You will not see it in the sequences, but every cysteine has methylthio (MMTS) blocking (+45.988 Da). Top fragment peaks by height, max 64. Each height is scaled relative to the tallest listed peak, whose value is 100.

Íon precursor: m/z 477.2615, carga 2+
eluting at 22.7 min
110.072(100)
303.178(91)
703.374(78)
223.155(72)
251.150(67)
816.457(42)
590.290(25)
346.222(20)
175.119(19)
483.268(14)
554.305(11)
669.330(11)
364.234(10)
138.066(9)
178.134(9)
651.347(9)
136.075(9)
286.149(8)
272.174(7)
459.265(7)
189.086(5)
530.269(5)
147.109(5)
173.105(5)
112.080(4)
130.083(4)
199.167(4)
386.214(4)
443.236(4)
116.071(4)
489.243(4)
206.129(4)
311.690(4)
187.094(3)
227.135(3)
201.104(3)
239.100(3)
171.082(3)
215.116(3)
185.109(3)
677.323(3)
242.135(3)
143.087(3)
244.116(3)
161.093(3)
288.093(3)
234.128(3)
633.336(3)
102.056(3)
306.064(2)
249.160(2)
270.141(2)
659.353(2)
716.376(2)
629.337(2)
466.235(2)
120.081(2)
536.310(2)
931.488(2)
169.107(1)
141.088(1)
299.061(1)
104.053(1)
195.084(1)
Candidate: HLITADQR
Reliability: 99%
Competing matches: none close
Modifications: none | Calculated mass: 952.5090 Da | Bonds covered: 6 of 7 | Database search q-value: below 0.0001 | From protein: Dedicator of cytokinesis 8 (DOCK8, A0A8V0Y442) | Protein positions: 2039-2046 | Precursor neutral mass: 952.508 Da
Peak identities: 110.072 [imm H]; 175.119 [y1]; 223.155 [a2]; 251.150 [b2]; 286.149 [y2-NH3]; 303.178 [y2]; 346.222 [b3-H2O]; 364.234 [b3]; 489.243 [y4]; 590.290 [y5]; 633.336 [b6-H2O]; 651.347 [b6]; 703.374 [y6]; 816.457 [y7]

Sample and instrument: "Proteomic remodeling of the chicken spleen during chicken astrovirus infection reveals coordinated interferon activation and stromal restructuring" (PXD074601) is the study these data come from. Sample source (organism): Gallus gallus. Sample conditions: strain: specific-pathogen-free White Leghorn; material: spleen; time: 4 days post-infection. The peptides come from proteins digested with trypsin. The instrument was Q Exactive.